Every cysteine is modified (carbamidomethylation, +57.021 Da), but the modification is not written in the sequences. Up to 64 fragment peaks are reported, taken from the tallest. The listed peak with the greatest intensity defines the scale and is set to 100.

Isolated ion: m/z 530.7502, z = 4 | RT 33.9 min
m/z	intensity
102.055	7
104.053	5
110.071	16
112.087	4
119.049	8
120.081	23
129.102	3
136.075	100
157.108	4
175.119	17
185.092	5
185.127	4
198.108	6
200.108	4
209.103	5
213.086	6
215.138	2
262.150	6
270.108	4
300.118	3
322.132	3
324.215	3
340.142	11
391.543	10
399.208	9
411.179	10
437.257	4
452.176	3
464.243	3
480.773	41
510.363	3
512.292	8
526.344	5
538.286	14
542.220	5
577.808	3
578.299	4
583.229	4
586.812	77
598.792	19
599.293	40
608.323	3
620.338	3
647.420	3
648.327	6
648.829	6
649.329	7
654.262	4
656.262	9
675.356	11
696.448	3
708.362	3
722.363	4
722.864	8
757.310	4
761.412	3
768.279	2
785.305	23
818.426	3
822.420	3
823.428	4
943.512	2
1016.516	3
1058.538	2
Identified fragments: immonium Y at 136.075, y10++ at 586.812, y8++ at 480.773, b7 at 785.305, y1 at 175.119, immonium H at 110.071, y9++ at 538.286, b3 at 340.142, y10+++ at 391.543, b4 at 411.179, b6 at 656.262, immonium E at 102.055, int(PD) at 213.086, immonium M at 104.053, y4-NH3 at 526.344, int(AH) at 209.103, b5 at 542.220, int(PD-CO) at 185.092, y1-H2O at 157.108, immonium R-NH3 at 112.087, y10-NH3++ at 578.299, a7 at 757.310, y7++ at 437.257, int(PDS) at 300.118, y6-NH3 at 696.448, y10-H2O++ at 577.808, b3-H2O at 322.132, b7-NH3 at 768.279, y8-NH3 at 943.512, y9-NH3 at 1058.538
Candidates, best first: {"MAHAMNEYPDSCAVLVRR": "almost certain, 99%"}
Chemical formula: C88H142N28O27S3 | Theoretical neutral mass: 2118.9761 Da | Backbone bonds with an ion: 10 of 17 | Source protein: Methylthioribulose-1-phosphate dehydratase (APIP, Q96GX9) | Residues: 177-194 | Measured neutral mass: 2118.972 Da

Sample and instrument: The material is from Homo sapiens. Experimental condition: strain: HEK293; material: cells; extract: total proteome; method: SILAC labelling; fraction: 08. The enzyme used for digestion was trypsin. Ions fragmented via HCD.